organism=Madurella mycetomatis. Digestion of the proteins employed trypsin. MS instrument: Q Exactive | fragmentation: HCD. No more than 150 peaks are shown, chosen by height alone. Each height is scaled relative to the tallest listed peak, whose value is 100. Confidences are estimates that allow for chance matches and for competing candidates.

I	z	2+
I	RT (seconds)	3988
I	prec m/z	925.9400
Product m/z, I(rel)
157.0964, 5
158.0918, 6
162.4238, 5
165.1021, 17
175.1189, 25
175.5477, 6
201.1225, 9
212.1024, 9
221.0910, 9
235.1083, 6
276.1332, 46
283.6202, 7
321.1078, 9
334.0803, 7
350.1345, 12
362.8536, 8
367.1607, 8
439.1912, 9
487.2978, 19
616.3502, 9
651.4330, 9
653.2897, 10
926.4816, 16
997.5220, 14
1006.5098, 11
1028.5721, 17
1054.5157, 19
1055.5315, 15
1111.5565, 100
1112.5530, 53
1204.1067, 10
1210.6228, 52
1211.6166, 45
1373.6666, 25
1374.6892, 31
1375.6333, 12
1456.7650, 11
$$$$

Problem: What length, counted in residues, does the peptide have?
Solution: 16 residues long.

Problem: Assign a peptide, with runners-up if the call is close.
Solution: SDFQYVGGAFYENVVR
Certainty: firm, 99%

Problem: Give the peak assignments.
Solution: 175.1189 -> y1 +R, 487.2978 -> y4 +NVV, 616.3502 -> y5 +E, 997.5220 -> y8 +AFY, 1054.5157 -> y9 +G, 1111.5565 -> y10 +G, 1210.6228 -> y11 +V, 1373.6666 -> y12 +Y, 350.1345 -> b3 +SDF, 158.0918 -> y1-NH3, 157.0964 -> VG internal, 276.1332 -> FQ internal, 1112.5530 -> y10+i, 1211.6166 -> y11+i

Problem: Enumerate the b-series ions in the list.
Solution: b3.